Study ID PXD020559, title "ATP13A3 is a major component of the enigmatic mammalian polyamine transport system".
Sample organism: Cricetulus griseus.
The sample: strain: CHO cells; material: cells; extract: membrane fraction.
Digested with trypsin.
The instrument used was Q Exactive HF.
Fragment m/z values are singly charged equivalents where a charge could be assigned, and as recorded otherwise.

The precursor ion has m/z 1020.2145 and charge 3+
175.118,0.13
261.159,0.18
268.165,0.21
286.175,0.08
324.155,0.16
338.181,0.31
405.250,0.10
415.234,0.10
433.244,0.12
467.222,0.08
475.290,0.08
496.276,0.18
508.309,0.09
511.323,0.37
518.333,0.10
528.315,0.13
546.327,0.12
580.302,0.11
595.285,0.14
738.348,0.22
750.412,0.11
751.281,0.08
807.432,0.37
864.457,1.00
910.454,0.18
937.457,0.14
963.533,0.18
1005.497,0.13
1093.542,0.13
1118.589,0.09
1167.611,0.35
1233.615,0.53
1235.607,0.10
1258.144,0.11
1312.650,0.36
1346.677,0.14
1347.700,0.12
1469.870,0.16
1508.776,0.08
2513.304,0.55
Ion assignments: y1 +R (175.118) | y2 +Y (338.181) | y3 +E (467.222) | y4 +L (580.302) | y6 +GL (750.412) | y7 +G (807.432) | y8 +G (864.457) | y9 +V (963.533) | y11 +FG (1167.611) | y24 (2513.304) | b3 +ATL (286.175) | b4 +F (433.244) | b5 +L (546.327) | b3-H2O (268.165) | b4-H2O (415.234) | b5-H2O (528.315) | a4 (405.250) | a5 (518.333) | int LF (261.159) | int PPE (324.155) | int TLFL (475.290) | int PGILD (496.276)
Matches:
#1 ATLFLPPEPGPYPGILDLFGVGGGLLEYR [0.90]
PTMs: none
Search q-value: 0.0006
Neutral mass: 3057.622 Da
Order not shown by the fragments: A1-L3, P6-L18, F19-G20, G24-L25